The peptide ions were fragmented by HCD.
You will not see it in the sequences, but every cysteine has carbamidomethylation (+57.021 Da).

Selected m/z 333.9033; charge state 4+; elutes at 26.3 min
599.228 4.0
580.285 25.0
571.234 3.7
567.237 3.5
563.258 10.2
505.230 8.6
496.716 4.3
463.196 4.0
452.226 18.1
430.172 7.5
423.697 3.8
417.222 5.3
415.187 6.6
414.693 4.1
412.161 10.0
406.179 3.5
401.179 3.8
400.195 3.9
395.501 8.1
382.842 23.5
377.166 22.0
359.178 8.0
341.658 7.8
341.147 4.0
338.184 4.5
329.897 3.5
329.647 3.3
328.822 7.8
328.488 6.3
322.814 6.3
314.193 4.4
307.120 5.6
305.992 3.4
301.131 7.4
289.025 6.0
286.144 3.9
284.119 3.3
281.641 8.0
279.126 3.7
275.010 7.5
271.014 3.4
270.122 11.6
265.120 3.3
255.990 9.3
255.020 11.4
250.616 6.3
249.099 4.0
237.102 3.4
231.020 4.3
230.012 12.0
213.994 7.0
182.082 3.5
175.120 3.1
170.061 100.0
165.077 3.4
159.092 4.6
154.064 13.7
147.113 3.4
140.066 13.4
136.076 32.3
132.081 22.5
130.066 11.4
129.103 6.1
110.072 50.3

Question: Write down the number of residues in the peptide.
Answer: It contains 9 residues.

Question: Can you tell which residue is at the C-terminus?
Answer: Y = tyrosine.

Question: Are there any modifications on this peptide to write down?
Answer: None to report.

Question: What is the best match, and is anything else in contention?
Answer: WHYEHQNRY
Estimated confidence: 99%

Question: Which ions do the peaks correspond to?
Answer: immonium H = 110.07, immonium Y = 136.08, y4 = 580.29, y8+++ = 382.84, y3 = 452.23, y4-NH3 = 563.26, internal HYE-H2O = 412.16, y7++ = 505.23, y5++ = 359.18, internal HYE = 430.17, y6-NH3++ = 415.19, immonium W = 159.09, y2 = 338.18, y7-NH3++ = 496.72, y6-H2O++ = 414.69, y6++ = 423.70, y1 = 182.08, p-NH3++++ isotope = 329.90, internal HYEH = 567.24, p-NH3++++ = 329.65

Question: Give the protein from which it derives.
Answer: Neurobeachin (NBEA, Q8NFP9), residues 2938 to 2946.